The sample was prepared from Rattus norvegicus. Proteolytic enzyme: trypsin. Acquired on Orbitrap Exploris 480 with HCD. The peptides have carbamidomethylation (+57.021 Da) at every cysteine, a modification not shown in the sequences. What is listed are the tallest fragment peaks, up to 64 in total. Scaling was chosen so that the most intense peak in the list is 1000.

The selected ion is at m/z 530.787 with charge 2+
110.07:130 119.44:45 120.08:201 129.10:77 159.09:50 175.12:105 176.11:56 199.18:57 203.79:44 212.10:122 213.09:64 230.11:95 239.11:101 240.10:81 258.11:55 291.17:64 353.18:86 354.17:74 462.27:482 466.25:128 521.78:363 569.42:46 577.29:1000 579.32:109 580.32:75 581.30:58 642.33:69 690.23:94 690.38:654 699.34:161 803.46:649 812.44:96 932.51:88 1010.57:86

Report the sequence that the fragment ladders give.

The neutral mass is 1059.559 Da for the 2+ precursor at m/z 530.787.

y ladder (C-terminus first), start = water + proton (19.018):
y1 175.12: +156.10 = R
y 462.27: +287.15 = a gap consistent with M + R
y 577.29: +115.02 = D
y 690.38: +113.09 = L/I
y 803.46: +113.08 = L/I
y 932.51: +129.05 = E
End of the y ladder to MH+: 128.06 = Q

Together the steps give QELLD[gap 287.15]R, with each open stretch written as its mass. Mass does not tell L from I, so L stands for either.

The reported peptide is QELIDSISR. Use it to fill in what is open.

287.15 Da is SIS, whose residues add up to 287.148.
The peptide's calculated mass is 1059.556 Da.

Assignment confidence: very high
Fragment assignments: 175.12 [y1], 462.27 [y4], 577.29 [y5], 690.38 [y6], 803.46 [y7], 932.51 [y8], 258.11 [b2], 240.10 [b2-H2O], 353.18 [b3-H2O], 354.17 [b3-NH3], 581.30 [b5-H2O], 230.11 [a2], 521.78 [p-H2O(2+)]